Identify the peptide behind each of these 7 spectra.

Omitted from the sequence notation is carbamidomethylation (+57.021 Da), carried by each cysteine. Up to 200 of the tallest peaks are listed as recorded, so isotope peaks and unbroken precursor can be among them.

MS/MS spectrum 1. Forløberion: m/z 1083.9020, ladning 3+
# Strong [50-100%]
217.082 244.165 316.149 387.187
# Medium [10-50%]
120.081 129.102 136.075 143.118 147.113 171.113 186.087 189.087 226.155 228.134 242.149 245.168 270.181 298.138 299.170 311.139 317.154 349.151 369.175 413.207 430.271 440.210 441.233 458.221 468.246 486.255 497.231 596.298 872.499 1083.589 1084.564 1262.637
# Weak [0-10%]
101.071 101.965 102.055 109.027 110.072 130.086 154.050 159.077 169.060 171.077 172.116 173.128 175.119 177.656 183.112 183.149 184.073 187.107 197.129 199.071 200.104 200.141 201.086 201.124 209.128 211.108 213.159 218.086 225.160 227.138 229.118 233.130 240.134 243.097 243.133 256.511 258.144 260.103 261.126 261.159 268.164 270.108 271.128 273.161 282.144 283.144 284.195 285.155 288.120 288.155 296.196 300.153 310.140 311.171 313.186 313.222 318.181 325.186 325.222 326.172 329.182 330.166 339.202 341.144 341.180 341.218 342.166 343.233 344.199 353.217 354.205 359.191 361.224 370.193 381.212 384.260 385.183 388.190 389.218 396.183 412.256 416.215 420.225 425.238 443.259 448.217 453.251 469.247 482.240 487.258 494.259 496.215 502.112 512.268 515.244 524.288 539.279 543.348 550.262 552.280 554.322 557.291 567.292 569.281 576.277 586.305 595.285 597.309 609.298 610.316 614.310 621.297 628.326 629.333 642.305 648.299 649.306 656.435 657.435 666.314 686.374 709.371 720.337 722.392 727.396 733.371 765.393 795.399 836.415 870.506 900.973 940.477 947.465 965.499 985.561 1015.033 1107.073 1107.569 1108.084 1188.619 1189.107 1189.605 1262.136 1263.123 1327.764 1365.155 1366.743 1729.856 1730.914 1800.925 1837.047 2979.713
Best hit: SEVAVAGLFYGQVQASAEDVDKLSELLSVPK (99%)
Bonds covered: 18 of 30
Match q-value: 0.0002
Source protein: Cyanate hydratase (cyn1, Q871Z4)
Observed mass: 3248.684 Da
Assignments: 101.071 imm. Q, 102.055 imm. E, 120.081 imm. F, 129.102 y_1-H2O, 130.086 y_1-NH3, 136.075 imm. Y, 143.118 internal-VA-CO, 147.113 y_1, 159.077 internal-AS, 171.113 internal-VA, 172.116 internal-VA iso1, 173.128 internal-LS-CO, 183.112 internal-LS-H2O, 186.087 internal-GQ, 187.107 internal-SV, 189.087 a_2, 197.129 internal-VP, 199.071 b_2-H2O, 200.104 internal-QA, 201.086 internal-AE, 201.124 internal-LS, 211.108 internal-EV-H2O, 217.082 b_2, 218.086 b_2 iso1, 226.155 y_2-H2O, 227.138 y_2-NH3, 228.134 internal-QV, 229.118 internal-EV, 242.149 internal-AVA, 243.133 internal-EL, 244.165 y_2, 245.168 y_2 iso1, 261.159 internal-LF, 270.108 internal-SAE-H2O, 270.181 internal-VAV, 282.144 internal-EVA-H2O, 283.144 internal-FY-CO, 285.155 internal-GQV, 288.120 internal-SAE, 288.155 a_3, 298.138 b_3-H2O, 299.170 internal-VQA, 300.153 internal-EVA, 311.139 internal-FY, 316.149 b_3, 317.154 b_3 iso1, 318.181 internal-GLF, 325.222 y_3-H2O, 330.166 internal-LSE, 341.218 internal-VAVA, 343.233 y_3, 349.151 internal-YGQ, 359.191 a_4, 369.175 b_4-H2O, 387.187 b_4, 388.190 b_4 iso1, 389.218 internal-AGLF, 412.256 y_4-H2O, 430.271 y_4, 448.217 internal-YGQV, 458.221 internal-DVDK, 468.246 b_5-H2O, 469.247 b_5-H2O iso1, 486.255 b_5, 487.258 b_5 iso1, 496.215 internal-FYGQ, 539.279 b_6-H2O, 543.348 y_5, 557.291 b_6, 596.298 b_7-H2O, 614.310 b_7, 656.435 y_6, 727.396 b_8, 872.499 y_8, 900.973 y_17^2, 1107.073 y_21^2, 1107.569 y_21^2 iso1, 1188.619 y_22^2, 1262.136 y_23^2, 1262.637 y_23^2 iso1, 1327.764 y_12, 1800.925 y_17

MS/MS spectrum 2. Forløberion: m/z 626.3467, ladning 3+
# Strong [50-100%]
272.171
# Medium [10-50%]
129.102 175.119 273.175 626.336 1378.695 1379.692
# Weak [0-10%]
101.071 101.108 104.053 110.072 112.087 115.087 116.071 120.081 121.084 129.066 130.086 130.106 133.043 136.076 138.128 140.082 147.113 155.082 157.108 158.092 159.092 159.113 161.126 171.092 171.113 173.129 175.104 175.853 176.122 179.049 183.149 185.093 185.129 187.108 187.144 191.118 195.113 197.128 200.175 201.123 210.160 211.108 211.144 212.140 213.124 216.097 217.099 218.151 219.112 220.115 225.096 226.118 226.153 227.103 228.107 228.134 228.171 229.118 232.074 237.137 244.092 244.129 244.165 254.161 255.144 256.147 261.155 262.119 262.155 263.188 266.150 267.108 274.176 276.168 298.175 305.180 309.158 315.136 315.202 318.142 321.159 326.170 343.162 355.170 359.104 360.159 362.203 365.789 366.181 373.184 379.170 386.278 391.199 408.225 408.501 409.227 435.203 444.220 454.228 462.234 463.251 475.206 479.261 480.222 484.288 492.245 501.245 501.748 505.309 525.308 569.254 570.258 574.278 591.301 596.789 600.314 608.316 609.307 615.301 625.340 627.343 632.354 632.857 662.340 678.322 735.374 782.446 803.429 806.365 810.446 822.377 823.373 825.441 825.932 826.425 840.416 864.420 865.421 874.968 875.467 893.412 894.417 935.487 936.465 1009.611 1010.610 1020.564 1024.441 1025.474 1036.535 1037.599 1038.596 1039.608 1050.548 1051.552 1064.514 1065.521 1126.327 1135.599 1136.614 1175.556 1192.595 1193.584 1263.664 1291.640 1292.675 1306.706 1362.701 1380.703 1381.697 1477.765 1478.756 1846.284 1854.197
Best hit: KVSVQERPIPEVQDPR (90%)
Bonds covered: 8 of 15
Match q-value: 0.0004
Source protein: S-(Hydroxymethyl)glutathione dehydrogenase (NCU00028, U9WGL1)
Observed mass: 1876.018 Da
Assignments: 101.071 imm. Q, 101.108 a_1, 112.087 imm. R-NH3, 157.108 y_1-H2O, 158.092 y_1-NH3, 159.113 internal-VS-CO, 175.119 y_1, 176.122 y_1 iso1, 187.108 internal-VS, 200.175 a_2, 201.123 internal-EV-CO, 210.160 b_2-H2O, 211.108 internal-EV-H2O, 211.144 b_2-NH3, 216.097 internal-QD-CO, 227.103 internal-PE, 228.107 internal-PE iso1, 228.134 internal-VQ, 228.171 b_2, 229.118 internal-EV, 244.092 internal-QD, 254.161 y_2-H2O, 255.144 y_2-NH3, 256.147 y_2-NH3 iso1, 272.171 y_2, 273.175 y_2 iso1, 274.176 y_2 iso2, 298.175 b_3-NH3, 315.202 b_3, 326.170 internal-PEV, 343.162 internal-VQD, 454.228 internal-PEVQ, 525.308 b_5-NH3, 569.254 internal-PEVQD, 570.258 internal-PEVQD iso1, 632.354 b_11^2, 632.857 b_11^2 iso1, 803.429 b_14^2, 810.446 b_7-NH3, 825.441 y_14^2, 840.416 y_7, 874.968 y_15^2, 875.467 y_15^2 iso1, 935.487 y_8-H2O, 936.465 y_8-NH3, 1009.611 a_9, 1010.610 a_9 iso1, 1020.564 b_9-NH3, 1037.599 b_9, 1038.596 b_9 iso1, 1039.608 b_9 iso2, 1050.548 y_9, 1051.552 y_9 iso1

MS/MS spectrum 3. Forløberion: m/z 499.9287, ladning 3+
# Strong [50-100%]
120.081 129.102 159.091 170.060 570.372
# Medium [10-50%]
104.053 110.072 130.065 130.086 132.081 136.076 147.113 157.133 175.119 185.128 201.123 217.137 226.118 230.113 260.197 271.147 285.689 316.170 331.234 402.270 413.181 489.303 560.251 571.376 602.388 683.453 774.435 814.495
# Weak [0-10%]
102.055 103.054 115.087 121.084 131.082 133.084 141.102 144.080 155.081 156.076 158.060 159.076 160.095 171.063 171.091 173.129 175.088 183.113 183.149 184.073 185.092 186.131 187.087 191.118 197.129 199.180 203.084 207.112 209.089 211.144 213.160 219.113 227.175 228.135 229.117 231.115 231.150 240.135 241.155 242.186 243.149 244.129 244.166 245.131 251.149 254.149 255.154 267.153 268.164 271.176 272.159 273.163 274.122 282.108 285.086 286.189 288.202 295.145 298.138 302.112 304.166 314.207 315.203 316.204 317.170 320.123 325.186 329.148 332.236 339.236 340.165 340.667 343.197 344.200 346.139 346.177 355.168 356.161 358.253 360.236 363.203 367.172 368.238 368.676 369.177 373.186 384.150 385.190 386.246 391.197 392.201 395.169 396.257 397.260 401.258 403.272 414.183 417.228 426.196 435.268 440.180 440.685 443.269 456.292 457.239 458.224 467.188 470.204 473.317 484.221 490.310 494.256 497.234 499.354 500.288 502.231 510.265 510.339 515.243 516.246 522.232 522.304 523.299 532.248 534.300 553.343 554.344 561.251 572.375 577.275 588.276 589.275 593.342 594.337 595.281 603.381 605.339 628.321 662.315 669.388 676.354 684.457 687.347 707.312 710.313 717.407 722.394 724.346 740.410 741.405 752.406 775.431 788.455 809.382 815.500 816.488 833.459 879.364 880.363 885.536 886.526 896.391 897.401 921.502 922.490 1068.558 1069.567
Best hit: WDKFFGDLSAAIK (99%)
Bonds covered: 11 of 12
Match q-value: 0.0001
Source protein: Zinc finger protein zpr1 (NCU08507, Q7SC94)
Observed mass: 1496.764 Da
Assignments: 120.081 imm. F, 121.084 imm. F iso1, 129.102 y_1-H2O, 130.086 y_1-NH3, 147.113 y_1, 159.091 imm. W, 160.095 imm. W iso1, 230.113 internal-SAA, 231.115 internal-SAA iso1, 242.186 y_2-H2O, 254.149 internal-LSA-H2O, 260.197 y_2, 272.159 internal-LSA, 273.163 internal-LSA iso1, 274.122 a_2, 302.112 b_2, 314.207 y_3-NH3, 320.123 internal-FGD, 331.234 y_3, 332.236 y_3 iso1, 343.197 internal-LSAA, 344.200 internal-LSAA iso1, 391.197 internal-DKF, 392.201 internal-DKF iso1, 402.270 y_4, 403.272 y_4 iso1, 413.181 b_3-NH3, 414.183 b_3-NH3 iso1, 440.180 b_7-NH3^2, 440.685 b_7-NH3^2 iso1, 467.188 internal-FFGD, 489.303 y_5, 490.310 y_5 iso1, 494.256 prec-NH3^3, 560.251 b_4-NH3, 561.251 b_4-NH3 iso1, 577.275 b_4, 602.388 y_6, 707.312 b_5-NH3, 717.407 y_7, 724.346 b_5, 774.435 y_8, 879.364 b_7-NH3, 880.363 b_7-NH3 iso1, 896.391 b_7, 897.401 b_7 iso1, 921.502 y_9, 1068.558 y_10, 1069.567 y_10 iso1

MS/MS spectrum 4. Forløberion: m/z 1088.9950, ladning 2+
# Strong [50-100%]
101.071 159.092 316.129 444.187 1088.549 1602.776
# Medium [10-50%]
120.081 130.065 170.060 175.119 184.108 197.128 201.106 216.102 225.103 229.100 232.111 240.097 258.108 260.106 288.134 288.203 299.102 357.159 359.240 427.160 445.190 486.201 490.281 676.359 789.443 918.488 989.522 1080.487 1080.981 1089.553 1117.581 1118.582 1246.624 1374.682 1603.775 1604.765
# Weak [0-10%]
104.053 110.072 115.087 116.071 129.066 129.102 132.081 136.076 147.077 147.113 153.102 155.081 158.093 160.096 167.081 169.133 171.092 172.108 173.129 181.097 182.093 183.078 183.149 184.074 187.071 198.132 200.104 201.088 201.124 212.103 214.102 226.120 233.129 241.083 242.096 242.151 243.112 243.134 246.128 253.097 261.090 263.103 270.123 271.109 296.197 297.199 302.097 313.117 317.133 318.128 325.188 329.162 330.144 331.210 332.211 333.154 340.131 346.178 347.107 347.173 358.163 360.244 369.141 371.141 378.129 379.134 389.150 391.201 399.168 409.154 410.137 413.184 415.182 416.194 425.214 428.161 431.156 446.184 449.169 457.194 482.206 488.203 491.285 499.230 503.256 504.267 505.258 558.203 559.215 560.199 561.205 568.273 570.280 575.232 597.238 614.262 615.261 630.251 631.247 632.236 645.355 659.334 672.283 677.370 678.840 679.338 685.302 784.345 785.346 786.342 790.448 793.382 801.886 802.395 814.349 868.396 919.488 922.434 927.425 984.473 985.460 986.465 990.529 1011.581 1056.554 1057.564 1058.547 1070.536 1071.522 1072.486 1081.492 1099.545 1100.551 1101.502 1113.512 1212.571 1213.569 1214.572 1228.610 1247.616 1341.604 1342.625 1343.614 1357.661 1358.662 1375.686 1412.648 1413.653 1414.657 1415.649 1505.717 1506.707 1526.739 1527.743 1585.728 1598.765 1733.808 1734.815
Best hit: WEQMPMQEQAELWMALR (90%)
Bonds covered: 15 of 16
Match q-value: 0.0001
Source protein: Cytochrome c oxidase subunit 5, mitochondrial (cya-4, P06810)
Observed mass: 2175.975 Da
Assignments: 101.071 imm. Q, 104.053 imm. M, 158.093 y_1-NH3, 159.092 imm. W, 160.096 imm. W iso1, 172.108 internal-QA-CO, 175.119 y_1, 183.078 internal-AE-H2O, 200.104 internal-QA, 201.088 internal-AE, 201.106 internal-MP-CO, 229.100 internal-MP, 232.111 internal-QM-CO, 240.097 internal-EQ-H2O, 243.134 internal-EL, 258.108 internal-EQ, 260.106 internal-QM, 288.134 a_2, 288.203 y_2, 316.129 b_2, 317.133 b_2 iso1, 318.128 internal-WM, 357.159 internal-QMP, 358.163 internal-QMP iso1, 359.240 y_3, 360.244 y_3 iso1, 371.141 internal-EQM-H2O, 389.150 internal-EQM, 416.194 a_3, 427.160 b_3-NH3, 428.161 b_3-NH3 iso1, 444.187 b_3, 445.190 b_3 iso1, 486.201 internal-EQMP, 488.203 internal-QMPM, 490.281 y_4, 491.285 y_4 iso1, 558.203 b_4-NH3, 575.232 b_4, 614.262 internal-PMQEQ, 615.261 internal-PMQEQ iso1, 659.334 y_5-NH3, 672.283 b_5, 676.359 y_5, 678.840 y_11-H2O^2, 679.338 y_11-NH3^2, 685.302 internal-PMQEQA, 789.443 y_6, 790.448 y_6 iso1, 793.382 y_13-NH3^2, 801.886 y_13^2, 802.395 y_13^2 iso1, 918.488 y_7, 919.488 y_7 iso1, 922.434 y_15-H2O^2, 989.522 y_8, 990.529 y_8 iso1, 1080.487 prec-NH3^2, 1080.981 prec-NH3^2 iso1, 1081.492 prec-NH3^2 iso2, 1100.551 y_9-NH3, 1117.581 y_9, 1118.582 y_9 iso1, 1228.610 y_10-H2O, 1246.624 y_10, 1357.661 y_11-NH3, 1358.662 y_11-NH3 iso1, 1374.682 y_11, 1375.686 y_11 iso1, 1505.717 y_12, 1602.776 y_13, 1603.775 y_13 iso1, 1604.765 y_13 iso2, 1733.808 y_14, 1734.815 y_14 iso1

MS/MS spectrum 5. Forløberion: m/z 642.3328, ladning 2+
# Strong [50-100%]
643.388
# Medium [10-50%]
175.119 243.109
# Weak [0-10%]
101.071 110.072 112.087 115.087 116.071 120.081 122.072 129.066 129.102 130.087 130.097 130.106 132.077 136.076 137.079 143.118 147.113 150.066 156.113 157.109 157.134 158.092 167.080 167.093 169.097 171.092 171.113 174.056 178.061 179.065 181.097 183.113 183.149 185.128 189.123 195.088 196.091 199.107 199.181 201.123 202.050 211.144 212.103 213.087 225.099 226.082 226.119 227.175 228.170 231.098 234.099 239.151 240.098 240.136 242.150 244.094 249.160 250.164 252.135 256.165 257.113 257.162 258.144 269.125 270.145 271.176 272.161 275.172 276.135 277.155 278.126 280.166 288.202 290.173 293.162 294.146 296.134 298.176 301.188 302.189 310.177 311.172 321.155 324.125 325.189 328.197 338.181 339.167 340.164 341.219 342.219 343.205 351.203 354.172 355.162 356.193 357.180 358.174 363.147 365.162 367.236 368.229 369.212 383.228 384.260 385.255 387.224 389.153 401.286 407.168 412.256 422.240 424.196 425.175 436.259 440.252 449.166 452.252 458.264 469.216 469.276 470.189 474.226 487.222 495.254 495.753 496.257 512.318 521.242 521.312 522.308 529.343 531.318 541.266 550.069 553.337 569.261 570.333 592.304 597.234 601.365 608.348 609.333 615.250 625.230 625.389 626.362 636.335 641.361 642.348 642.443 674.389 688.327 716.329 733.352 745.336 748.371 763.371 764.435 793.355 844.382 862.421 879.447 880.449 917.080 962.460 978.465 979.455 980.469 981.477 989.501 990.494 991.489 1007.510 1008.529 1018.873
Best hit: YIQDKDVFQK (90%)
Bonds covered: 7 of 9
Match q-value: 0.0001
Source protein: Cullin-1 (cul-1, V5IP38)
Observed mass: 1282.651 Da
Assignments: 101.071 imm. Q, 120.081 imm. F, 129.102 y_1-H2O, 130.087 y_1-NH3, 130.106 y_1-H2O iso1, 136.076 imm. Y, 137.079 imm. Y iso1, 147.113 y_1, 249.160 a_2, 250.164 a_2 iso1, 257.162 y_2-H2O, 258.144 y_2-NH3, 275.172 y_2, 277.155 b_2, 422.240 y_3, 495.254 y_8-H2O^2, 495.753 y_8-NH3^2, 496.257 y_8-NH3^2 iso1, 521.312 y_4, 636.335 y_5, 764.435 y_6, 989.501 y_8-H2O, 990.494 y_8-NH3, 991.489 y_8-NH3 iso1, 1007.510 y_8

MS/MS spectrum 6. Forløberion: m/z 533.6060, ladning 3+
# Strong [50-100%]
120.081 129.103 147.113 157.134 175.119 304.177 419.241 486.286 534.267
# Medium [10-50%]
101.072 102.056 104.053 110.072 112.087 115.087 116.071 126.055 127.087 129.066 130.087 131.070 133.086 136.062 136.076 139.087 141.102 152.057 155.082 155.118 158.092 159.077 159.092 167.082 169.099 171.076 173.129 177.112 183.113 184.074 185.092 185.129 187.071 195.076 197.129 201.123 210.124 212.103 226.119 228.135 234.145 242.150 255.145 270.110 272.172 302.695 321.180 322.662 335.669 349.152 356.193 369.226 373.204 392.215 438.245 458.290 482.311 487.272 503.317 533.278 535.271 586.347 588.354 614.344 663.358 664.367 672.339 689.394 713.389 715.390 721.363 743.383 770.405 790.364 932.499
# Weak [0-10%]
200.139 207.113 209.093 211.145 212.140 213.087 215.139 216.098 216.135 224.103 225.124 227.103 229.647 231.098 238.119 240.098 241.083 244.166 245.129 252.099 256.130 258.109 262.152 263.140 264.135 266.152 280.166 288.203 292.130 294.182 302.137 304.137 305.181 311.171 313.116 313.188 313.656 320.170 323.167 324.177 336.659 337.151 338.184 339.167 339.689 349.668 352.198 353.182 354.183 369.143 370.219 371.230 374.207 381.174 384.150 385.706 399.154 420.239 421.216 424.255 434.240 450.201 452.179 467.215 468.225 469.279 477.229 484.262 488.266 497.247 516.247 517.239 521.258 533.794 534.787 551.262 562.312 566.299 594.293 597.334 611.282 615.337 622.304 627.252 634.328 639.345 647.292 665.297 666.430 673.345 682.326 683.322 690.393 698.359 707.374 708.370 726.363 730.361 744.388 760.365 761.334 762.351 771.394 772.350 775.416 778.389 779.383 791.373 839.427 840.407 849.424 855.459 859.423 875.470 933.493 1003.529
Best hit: GGIQIQLQPQS(ph)PPR (90%)
Bonds covered: 9 of 13
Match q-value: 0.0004
Source protein: MHYT domain-containing protein (NCU05013, Q7RX11)
Observed mass: 1597.796 Da
Assignments: 101.072 imm. Q, 112.087 imm. R-NH3, 158.092 y_1-NH3, 175.119 y_1, 200.139 a_3, 210.124 b_3-H2O, 228.135 b_3, 255.145 y_2-NH3, 272.172 y_2, 338.184 b_4-H2O, 339.167 b_4-NH3, 352.198 y_3-NH3, 356.193 b_4, 369.226 y_3, 381.174 y_6^2, 438.245 y_4-H3PO4, 469.279 b_5, 566.299 y_5-H3PO4, 597.334 b_6, 663.358 y_6-H3PO4, 664.367 y_6-H3PO4 iso1, 761.334 y_6, 771.394 y_13^2

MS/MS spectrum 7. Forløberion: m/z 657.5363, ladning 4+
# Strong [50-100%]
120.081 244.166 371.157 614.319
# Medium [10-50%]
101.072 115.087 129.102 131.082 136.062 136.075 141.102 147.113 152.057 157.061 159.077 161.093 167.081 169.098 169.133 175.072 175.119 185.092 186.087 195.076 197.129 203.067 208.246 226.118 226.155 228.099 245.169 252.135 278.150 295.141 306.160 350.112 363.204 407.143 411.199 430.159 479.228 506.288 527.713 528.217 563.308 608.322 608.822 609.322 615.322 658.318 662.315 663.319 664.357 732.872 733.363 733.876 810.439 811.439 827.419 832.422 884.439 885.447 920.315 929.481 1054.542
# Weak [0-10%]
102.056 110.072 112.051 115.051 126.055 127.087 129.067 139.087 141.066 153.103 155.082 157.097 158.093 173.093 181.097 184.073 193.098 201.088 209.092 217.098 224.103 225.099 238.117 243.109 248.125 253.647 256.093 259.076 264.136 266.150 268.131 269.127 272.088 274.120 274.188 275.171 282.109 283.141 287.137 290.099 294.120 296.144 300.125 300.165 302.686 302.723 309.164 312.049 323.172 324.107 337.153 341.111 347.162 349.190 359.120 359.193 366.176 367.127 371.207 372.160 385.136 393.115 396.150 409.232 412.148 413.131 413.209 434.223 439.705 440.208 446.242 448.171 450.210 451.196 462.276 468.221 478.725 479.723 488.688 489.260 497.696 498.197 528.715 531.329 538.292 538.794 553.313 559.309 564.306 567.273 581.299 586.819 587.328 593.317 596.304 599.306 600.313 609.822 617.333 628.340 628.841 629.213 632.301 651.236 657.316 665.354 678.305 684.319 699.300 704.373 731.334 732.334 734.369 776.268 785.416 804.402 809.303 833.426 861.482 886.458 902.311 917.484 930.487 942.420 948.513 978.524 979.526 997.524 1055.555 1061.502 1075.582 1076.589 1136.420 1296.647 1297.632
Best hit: S(ph)RT(ph)PM(ox)TGQGAPAGGQGIGYTGPPHR (95%)
Bonds covered: 12 of 24
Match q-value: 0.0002
Source protein: RNP domain-containing protein (NCU02404, V5ILJ4)
Observed mass: 2626.116 Da
Assignments: 101.072 imm. Q, 110.072 imm. H, 136.075 imm. Y, 158.093 y_1-NH3, 175.119 y_1, 253.647 y_4^2, 324.107 b_2, 407.143 b_3-H3PO4, 409.232 y_3, 489.260 y_4-NH3, 497.696 b_9-H3PO4^2, 498.197 b_9-H3PO4^2 iso1, 506.288 y_4, 563.308 y_5, 564.306 y_5 iso1, 651.236 b_5-H3PO4, 664.357 y_6, 732.872 y_15^2, 809.303 b_7-H3PO4, 827.419 y_7, 884.439 y_8, 885.447 y_8 iso1, 886.458 y_8 iso2, 997.524 y_9, 1054.542 y_10, 1296.647 y_13

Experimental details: The sample comes from Neurospora crassa. Enzyme: trypsin. Instrument used: Q Exactive.